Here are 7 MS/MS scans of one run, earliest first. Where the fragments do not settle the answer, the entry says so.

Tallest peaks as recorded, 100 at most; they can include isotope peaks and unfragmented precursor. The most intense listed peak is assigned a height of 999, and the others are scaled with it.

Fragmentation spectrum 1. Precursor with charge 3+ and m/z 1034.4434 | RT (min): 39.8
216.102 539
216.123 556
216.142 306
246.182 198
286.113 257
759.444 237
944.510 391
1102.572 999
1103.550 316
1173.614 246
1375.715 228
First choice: NGNYDTGDDASDETASNSNAGTANANSQIVK 60%
What each peak is:
- 1102.57: y11
- 944.51: y9
- 286.11: b3
- 1173.61: y12
- 759.44: y7
- 246.18: y2

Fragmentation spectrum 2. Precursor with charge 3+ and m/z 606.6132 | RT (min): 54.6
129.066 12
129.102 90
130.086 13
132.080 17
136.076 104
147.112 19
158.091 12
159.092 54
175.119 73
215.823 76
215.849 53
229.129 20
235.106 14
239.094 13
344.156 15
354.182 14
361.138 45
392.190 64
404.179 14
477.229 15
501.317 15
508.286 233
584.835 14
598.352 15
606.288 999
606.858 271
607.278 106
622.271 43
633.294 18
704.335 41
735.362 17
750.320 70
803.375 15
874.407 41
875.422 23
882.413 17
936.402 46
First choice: AEHFHLFWGSESQDK 90%
Protein match: Zinc ABC transporter substrate-binding protein AdcA (IGS65_001820, A0AAX1K462)
What each peak is:
- 129.10: y1-H2O
- 750.32: y7
- 159.09: Imm-W
- 936.40: y8
- 622.27: b5
- 147.11: y1
- 735.36: b6
- 477.23: y4
- 130.09: y1-NH3

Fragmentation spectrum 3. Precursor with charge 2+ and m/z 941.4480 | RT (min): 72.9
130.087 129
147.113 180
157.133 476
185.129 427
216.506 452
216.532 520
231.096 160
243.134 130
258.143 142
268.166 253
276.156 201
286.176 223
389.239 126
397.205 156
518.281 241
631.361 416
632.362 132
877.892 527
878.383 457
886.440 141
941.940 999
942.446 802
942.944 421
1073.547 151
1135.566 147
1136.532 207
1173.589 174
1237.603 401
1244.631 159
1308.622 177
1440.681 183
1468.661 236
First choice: ALTEC[+57.0215]ATM[+15.9949]EEVLELEK 99%
Protein match: Phosphoenolpyruvate-protein phosphotransferase (ptsI, P45595)
What each peak is:
- 157.13: a2
- 185.13: b2
- 631.36: y5
- 268.17: b3-H2O
- 518.28: y4
- 286.18: b3
- 276.16: y2
- 147.11: y1
- 231.10: internal-TE
- 397.21: b4-H2O
- 1135.57: y9
- 258.14: y2-H2O
- 632.36: y5 iso1
- 243.13: internal-LE
- 130.09: y1-NH3
- 389.24: y3

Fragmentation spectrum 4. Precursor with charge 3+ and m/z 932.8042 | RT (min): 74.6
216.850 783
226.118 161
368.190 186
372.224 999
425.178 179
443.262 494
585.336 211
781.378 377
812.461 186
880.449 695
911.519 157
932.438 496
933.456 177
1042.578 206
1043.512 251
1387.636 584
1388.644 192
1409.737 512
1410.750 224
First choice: SAEHVSGLVYSQEPAAQMVVQAAAPQK 90%
Protein match: RsmF rRNA methyltransferase first C-terminal domain-containing protein (IGS65_002580, A0AAX1K3M7)
What each peak is:
- 372.22: y3
- 880.45: b9
- 1387.64: b13
- 1409.74: y14
- 443.26: y4
- 781.38: b8
- 1043.51: b10
- 1410.75: y14 iso1
- 585.34: y6
- 1042.58: y10
- 1388.64: b13 iso1
- 812.46: y8
- 368.19: internal-PAAQ
- 425.18: b4
- 226.12: internal-PQ
- 911.52: y9

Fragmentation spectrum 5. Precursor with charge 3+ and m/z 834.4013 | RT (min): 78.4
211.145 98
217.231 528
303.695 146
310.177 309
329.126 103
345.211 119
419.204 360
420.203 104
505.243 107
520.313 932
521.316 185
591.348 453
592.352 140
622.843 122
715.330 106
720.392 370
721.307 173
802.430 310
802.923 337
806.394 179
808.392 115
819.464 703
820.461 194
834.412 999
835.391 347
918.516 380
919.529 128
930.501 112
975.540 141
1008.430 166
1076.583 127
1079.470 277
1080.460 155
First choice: RFDNGM[+15.9949]IC[+57.0215]ATENSAVVEAPIYK 90%
Protein match: Aldehyde-alcohol dehydrogenase (adhE, A0AAX1K2M4)
What each peak is:
- 520.31: y4
- 819.46: y7
- 591.35: y5
- 918.52: y8
- 720.39: y6
- 419.20: b3
- 802.43: y7-NH3
- 310.18: y2
- 820.46: y7 iso1
- 521.32: y4 iso1
- 592.35: y5 iso1
- 1076.58: y10
- 211.15: internal-PI

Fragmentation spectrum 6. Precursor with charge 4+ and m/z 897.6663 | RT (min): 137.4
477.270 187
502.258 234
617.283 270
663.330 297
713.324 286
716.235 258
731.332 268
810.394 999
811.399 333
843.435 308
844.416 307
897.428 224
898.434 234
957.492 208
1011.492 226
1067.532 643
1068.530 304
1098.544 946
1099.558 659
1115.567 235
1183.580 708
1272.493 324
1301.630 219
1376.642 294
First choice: AAANESYGYTEDPIVSSDIVGM[+15.9949]SFGSLFDATQTK 60%
What each peak is:
- 810.39: y7
- 1067.53: y10
- 811.40: y7 iso1
- 1272.49: b12
- 1068.53: y10 iso1
- 663.33: y6
- 1301.63: y12
- 477.27: y4

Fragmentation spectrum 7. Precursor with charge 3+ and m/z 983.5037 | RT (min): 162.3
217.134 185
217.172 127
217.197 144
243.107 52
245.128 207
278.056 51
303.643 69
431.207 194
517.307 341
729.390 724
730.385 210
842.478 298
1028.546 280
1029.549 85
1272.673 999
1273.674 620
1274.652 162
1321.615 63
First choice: ELDLFM[+15.9949]ISQEVGQGLPFWLPDGATIR 60%
What each peak is:
- 1272.67: y11
- 729.39: y7
- 1273.67: y11 iso1
- 517.31: y5
- 842.48: y8
- 1028.55: y9
- 245.13: internal-PF
- 431.21: internal-PFW
- 217.13: internal-PF-CO
- 1029.55: y9 iso1
- 1321.62: b11
- 243.11: internal-GQG

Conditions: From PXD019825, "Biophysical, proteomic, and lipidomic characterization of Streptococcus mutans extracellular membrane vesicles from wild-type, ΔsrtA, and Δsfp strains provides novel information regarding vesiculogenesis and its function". Taxon: Streptococcus mutans serotype C. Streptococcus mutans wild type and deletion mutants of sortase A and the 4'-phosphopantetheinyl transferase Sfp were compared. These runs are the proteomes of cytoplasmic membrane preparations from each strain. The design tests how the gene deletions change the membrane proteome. Sample details: material: cytoplasmic membrane; medium: Terleckyj defined medium; genotype: srtA deletion. The protein sample was treated with trypsin for digestion. Data acquired on Q Exactive HF.